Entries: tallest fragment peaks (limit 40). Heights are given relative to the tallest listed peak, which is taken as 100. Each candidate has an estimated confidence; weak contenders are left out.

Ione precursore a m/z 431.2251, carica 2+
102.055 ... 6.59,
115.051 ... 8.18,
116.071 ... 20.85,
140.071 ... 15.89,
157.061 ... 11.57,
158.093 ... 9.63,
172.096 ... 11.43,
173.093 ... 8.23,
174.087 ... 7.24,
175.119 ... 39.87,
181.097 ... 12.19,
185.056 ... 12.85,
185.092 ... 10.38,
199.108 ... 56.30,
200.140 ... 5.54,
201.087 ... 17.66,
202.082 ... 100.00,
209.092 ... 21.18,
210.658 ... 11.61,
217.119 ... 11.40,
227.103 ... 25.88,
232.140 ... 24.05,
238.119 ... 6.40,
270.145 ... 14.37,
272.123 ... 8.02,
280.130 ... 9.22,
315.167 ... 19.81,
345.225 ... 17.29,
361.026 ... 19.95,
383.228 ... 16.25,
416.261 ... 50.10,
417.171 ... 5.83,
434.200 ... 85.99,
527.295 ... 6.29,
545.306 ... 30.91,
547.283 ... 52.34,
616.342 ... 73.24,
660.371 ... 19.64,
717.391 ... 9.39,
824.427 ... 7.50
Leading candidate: SNLIGSDR
Chance of being right: 0.99
Other candidates: none
Elemental formula: C34H60N12O14
Monoisotopic mass: 860.4352 Da
Matched intensity: 42%
Bond coverage: 4 of 7
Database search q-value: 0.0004
Protein's organism: Bacillus subtilis
Assignments:
y(1)-NH3	158.093
a(2)	174.087
y(1)	175.119
b(2)-NH3	185.056
b(2)	202.082
y(4)-NH3^2	209.092
b(3)	315.167
y(4)-NH3	417.171
y(4)	434.200
y(5)	547.283
y(6)	660.371

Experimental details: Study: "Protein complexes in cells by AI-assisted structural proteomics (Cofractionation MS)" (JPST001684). This one is from Bacillus subtilis subsp. subtilis str. 168. Sample conditions: strain: 168. Digestion protease: trypsin. Spectrometer: Q Exactive.